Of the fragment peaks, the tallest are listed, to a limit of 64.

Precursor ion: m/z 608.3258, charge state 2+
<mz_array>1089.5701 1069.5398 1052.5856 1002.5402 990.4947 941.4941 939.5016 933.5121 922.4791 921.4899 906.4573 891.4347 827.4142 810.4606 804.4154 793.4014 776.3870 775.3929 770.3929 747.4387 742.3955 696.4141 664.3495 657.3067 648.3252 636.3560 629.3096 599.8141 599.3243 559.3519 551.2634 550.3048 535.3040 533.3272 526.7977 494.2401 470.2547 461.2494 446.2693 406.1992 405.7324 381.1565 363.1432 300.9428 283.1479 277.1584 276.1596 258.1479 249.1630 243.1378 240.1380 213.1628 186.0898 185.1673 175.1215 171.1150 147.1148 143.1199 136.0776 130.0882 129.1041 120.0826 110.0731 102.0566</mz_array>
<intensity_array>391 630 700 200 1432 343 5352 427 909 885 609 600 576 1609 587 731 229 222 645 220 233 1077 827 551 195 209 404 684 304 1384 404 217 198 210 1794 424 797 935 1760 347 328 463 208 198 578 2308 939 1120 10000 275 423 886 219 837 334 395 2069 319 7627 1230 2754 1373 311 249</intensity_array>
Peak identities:
y(1) 147.1148
y(2) 276.1596
y(4) 446.2693
y(5) 559.3519
y(6) 696.4141
y(7) 810.4606
y(7)++ 405.7324
y(8) 939.5016
y(8)++ 470.2547
y(9) 1052.5856
y(9)++ 526.7977
b(2) 277.1584
b(3) 406.1992
b(5) 657.3067
b(6) 770.3929
b(7) 827.4142
b(9) 1069.5398
y(1)-H2O 129.1041
y(1)-NH3 130.0882
y(2)-H2O 258.1479
y(8)-H2O 921.4899
y(8)-H2O++ 461.2494
a(2) 249.1630
a(5) 629.3096
a(6) 742.3955
precursor-H2O++ 599.3243
precursor-NH3++ 599.8141
internal-LG-CO 143.1199
internal-LG 171.1150
internal-IE 243.1378
internal-ENH-H2O 363.1432
internal-ENH 381.1565
internal-IENH 494.2401
imm E 102.0566
imm H 110.0731
imm Y 136.0776
Sequence: YIENHLGIEK (probable)
Mods: none
Elemental formula: C55H86N14O17
Monoisotopic mass: 1214.6295 Da
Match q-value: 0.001
Specificity: one end was not made by the enzyme
Order not shown by the fragments: none

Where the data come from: Experimental condition: material: bacterial cells; medium: meat simulation medium; time: exponential growth phase. Enzyme: trypsin. MS2 spectra: HCD, acquired on Q Exactive HF-X.